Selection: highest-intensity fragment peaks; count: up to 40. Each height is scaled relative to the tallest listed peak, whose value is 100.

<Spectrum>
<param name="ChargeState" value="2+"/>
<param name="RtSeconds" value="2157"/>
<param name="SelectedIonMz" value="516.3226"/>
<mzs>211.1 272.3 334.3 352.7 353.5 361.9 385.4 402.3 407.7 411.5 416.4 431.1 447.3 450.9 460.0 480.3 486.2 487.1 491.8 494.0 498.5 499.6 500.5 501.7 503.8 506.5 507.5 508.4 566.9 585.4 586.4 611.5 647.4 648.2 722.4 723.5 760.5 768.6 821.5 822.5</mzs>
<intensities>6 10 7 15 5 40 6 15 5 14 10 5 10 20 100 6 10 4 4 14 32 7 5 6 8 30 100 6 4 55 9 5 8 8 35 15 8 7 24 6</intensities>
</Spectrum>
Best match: IPVHSIIPR
Conf.: 0.99
Alternative assignments: nothing close
Elemental formula: C48H82N14O11 | Monoisotopic mass: 1030.6287 Da | Intensity explained: 77% | Backbone bonds with an ion: 7 of 8 | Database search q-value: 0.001 | Protein: Ubiquitin carboxyl-terminal hydrolase 3 (UBP3, Q01477) | Position in protein: 452-460 | Order not shown by the fragments: P8-R9
Peaks accounted for:
| m/z | ion |
|---|---|
| 460.0 | y8++ |
| 507.5 | precursor-H2O++ |
| 585.4 | y5 |
| 361.9 | y6++ |
| 722.4 | y6 |
| 498.5 | y4 |
| 821.5 | y7 |
| 450.9 | y8-H2O++ |
| 402.3 | y7-H2O++ |
| 723.5 | y6 13C |
| 411.5 | y7++ |
| 272.3 | y2 |
| 447.3 | b4 |
| 586.4 | y5 13C |
| 647.4 | b6 |
| 760.5 | b7 |
| 499.6 | y4 13C |
| 385.4 | y3 |
| 480.3 | y4-H2O |
| 211.1 | b2 |
| 822.5 | y7 13C |

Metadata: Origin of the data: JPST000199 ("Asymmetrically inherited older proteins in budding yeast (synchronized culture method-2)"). The sample was taken from Saccharomyces cerevisiae. Sample conditions: run type: fraction series; material: mother cells; time: one synchronized cell cycle from virgin G1 cells; fraction: 23. The digest was prepared with trypsin. Acquisition instrument: LTQ Orbitrap. Fragments were measured at unit resolution, so match them within 0.5 m/z.